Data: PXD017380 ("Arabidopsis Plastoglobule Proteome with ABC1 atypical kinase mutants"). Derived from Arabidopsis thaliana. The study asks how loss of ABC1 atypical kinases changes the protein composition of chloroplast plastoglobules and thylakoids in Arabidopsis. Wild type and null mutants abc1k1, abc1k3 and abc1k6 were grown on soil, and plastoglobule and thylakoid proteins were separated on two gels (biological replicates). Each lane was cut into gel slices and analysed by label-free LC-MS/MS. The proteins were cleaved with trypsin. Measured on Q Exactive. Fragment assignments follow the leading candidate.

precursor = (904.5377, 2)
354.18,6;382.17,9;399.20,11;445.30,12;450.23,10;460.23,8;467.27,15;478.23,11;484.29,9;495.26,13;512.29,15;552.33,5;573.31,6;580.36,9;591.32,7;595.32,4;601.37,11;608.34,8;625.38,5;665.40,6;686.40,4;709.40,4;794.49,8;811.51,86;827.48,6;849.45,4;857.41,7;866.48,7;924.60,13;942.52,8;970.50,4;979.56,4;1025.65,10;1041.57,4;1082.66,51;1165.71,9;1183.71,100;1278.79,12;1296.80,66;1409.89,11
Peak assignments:
- y6, 601.37
- y8 +PL, 811.51
- y9 +I, 924.60
- y10 +T, 1025.65
- y11 +G, 1082.66
- y12 +T, 1183.71
- y13 +L, 1296.80
- y14 +L, 1409.89
- b4, 399.20
- b5 +L, 512.29
- y8-NH3, 794.49
- y12-H2O, 1165.71
- y13-H2O, 1278.79
- b5-NH3, 495.26
- b6-NH3, 608.34
- b7-NH3, 709.40
- b9-H2O, 866.48
- b10-H2O, 979.56
- a5, 484.29
Assignment: LGNNLLTGTIPLGVANLK (0.90)
PTMs: none
Calculated monoisotopic mass: 1807.0567 Da
Bond coverage: 8 of 17